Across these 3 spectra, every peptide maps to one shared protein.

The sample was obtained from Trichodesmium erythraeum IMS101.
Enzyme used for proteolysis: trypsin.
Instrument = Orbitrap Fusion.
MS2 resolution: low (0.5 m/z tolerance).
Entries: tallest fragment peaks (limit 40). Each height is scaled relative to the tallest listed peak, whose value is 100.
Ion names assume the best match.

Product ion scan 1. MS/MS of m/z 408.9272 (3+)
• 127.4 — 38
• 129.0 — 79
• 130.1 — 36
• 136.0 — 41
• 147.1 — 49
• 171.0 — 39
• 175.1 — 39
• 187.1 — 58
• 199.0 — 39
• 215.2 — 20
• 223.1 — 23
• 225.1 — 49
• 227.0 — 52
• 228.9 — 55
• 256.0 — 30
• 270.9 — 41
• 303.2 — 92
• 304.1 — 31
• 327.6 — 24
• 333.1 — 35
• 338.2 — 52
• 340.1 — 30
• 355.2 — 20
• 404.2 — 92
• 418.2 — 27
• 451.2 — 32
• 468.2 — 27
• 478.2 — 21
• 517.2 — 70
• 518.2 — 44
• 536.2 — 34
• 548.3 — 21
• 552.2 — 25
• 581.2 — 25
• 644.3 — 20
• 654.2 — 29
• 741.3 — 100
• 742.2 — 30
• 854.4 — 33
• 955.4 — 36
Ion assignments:
- y1, 175.1
- y2, 303.2
- b3, 355.2
- b7 2+, 404.2
- y3, 418.2
- b4, 468.2
- b5, 581.2
- y5, 644.3
Candidate: KPEIILIDKR, 99%

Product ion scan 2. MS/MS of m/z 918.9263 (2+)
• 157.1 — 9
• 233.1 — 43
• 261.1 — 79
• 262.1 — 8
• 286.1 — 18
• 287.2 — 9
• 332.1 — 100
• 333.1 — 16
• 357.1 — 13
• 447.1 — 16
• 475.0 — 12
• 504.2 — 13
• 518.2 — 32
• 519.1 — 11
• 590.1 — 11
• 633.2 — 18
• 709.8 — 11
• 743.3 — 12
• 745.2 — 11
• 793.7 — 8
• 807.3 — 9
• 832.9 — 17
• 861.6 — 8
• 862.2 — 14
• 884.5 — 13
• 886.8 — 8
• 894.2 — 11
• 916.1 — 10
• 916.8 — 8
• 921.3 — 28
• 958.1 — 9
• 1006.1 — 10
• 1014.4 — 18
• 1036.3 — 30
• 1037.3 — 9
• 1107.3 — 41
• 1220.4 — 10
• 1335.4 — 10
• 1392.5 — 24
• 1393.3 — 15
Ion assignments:
- a2, 233.1
- b2, 261.1
- y3 or b3, 332.1
- y4, 447.1
- y5, 518.2
- y5 iso1, 519.1
- y6, 633.2
- y7-H2O, 743.3
- y16 2+, 862.2
- y8, 921.3
- y9, 1036.3
- y9 iso1, 1037.3
- y10, 1107.3
- y11, 1220.4
- y12, 1335.4
- y13, 1392.5
- y13 iso1, 1393.3
Candidate: IFAIGDLADC[Carbamidomethyl]QDADGQK, 99%

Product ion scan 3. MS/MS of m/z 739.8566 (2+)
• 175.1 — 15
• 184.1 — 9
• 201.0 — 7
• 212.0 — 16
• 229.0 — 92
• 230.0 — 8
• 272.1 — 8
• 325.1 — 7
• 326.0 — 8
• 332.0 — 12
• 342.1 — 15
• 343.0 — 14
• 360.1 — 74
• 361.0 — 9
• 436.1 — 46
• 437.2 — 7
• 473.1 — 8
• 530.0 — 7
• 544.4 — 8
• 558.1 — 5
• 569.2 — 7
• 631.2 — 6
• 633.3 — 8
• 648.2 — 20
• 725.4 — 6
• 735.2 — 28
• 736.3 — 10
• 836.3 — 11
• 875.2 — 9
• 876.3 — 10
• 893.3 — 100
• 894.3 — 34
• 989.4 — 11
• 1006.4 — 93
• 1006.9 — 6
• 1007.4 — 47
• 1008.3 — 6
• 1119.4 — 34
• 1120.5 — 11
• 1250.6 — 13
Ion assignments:
- y1, 175.1
- a2, 201.0
- b2-NH3, 212.0
- b2, 229.0
- y2-NH3, 272.1
- a3, 332.0
- b3-H2O, 342.1
- b3, 360.1
- b3 iso1, 361.0
- y3, 436.1
- y3 iso1, 437.2
- b4, 473.1
- b5-NH3, 569.2
- y5-NH3, 631.2
- y5, 648.2
- y6, 735.2
- y6 iso1, 736.3
- y7, 836.3
- y8-H2O, 875.2
- y8-NH3, 876.3
- y8, 893.3
- y8 iso1, 894.3
- y9-NH3, 989.4
- y9, 1006.4
- y10, 1119.4
- y10 iso1, 1120.5
- y11, 1250.6
Candidate: NNMILGTSPDFNR, 99%

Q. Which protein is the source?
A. demethylphylloquinone reductase (Tery_3661, Q10YF1).

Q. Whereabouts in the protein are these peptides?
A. KPEIILIDKR (34-43), NNMILGTSPDFNR (189-201), IFAIGDLADCQDADGQK (284-300).

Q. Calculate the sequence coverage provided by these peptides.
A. 40 of the 398 residues, or 10%.